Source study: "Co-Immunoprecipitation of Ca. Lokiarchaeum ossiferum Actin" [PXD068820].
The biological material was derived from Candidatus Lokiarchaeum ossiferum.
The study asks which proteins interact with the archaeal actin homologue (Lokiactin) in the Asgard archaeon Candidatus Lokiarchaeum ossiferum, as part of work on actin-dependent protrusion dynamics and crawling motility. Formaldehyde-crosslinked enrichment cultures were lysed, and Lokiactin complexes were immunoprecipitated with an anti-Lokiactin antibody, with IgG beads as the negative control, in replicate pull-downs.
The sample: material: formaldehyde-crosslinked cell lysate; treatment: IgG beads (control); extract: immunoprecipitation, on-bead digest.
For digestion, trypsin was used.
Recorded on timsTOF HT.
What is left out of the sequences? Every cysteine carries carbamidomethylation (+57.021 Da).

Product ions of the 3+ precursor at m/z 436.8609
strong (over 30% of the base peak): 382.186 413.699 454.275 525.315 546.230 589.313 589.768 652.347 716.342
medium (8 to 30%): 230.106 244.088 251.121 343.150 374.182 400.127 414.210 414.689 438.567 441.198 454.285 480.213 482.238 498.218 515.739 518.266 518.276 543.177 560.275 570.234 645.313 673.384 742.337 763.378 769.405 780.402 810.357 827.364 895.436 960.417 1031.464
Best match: MFADQGIDHM[+15.9949]K
Match probability: 90%
Calculated mass: 1307.5638 Da; Explained intensity: 29%; Source protein: Xaa-Pro dipeptidase (NEF87_002979, A0ABY6HW64); Location: 292-302
Ions assigned:
ion	m/z
a2	251.121
internal DHM[+15.9949]	400.127
y7-18^2+	413.699
y8^2+	480.213
y4-64	482.238
y9^2+	515.739
y4	546.230
y6	716.342
y7-64	780.402
y7-17	827.364